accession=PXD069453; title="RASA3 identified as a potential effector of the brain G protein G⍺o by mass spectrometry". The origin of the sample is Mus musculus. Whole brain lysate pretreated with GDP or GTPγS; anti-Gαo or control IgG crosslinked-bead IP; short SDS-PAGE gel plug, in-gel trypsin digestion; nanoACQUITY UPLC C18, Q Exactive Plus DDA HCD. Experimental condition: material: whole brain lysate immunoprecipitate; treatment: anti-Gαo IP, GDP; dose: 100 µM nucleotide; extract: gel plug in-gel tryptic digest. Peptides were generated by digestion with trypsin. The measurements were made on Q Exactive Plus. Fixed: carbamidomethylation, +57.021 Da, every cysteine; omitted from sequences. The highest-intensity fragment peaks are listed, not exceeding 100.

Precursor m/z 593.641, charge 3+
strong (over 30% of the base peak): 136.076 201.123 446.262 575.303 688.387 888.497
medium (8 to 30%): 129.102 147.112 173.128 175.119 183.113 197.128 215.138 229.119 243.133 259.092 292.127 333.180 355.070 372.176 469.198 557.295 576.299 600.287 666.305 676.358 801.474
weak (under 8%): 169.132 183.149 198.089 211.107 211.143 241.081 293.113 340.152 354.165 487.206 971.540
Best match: Q(deam)VEELYQSLLELGEK (confidence 0.99)
Mods: deamidation on Q1; Bond coverage: 10 of 14; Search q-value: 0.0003; Precursor neutral mass: 1777.901 Da
Peak annotations: 129.102 -> y1-H2O | 136.076 -> Imm-Y | 147.112 -> y1 | 201.123 -> a2 | 211.107 -> b2-H2O | 215.138 -> int EL-CO | 229.119 -> b2 | 241.081 -> int EE-H2O | 243.133 -> int EL | 259.092 -> int EE | 292.127 -> int YQ | 333.180 -> y3 | 340.152 -> b3-H2O | 354.165 -> int EEL-H2O | 372.176 -> int EEL | 446.262 -> y4 | 469.198 -> b4-H2O | 487.206 -> b4 | 557.295 -> y5-H2O | 575.303 -> y5 | 600.287 -> b5 | 688.387 -> y6 | 801.474 -> y7 | 888.497 -> y8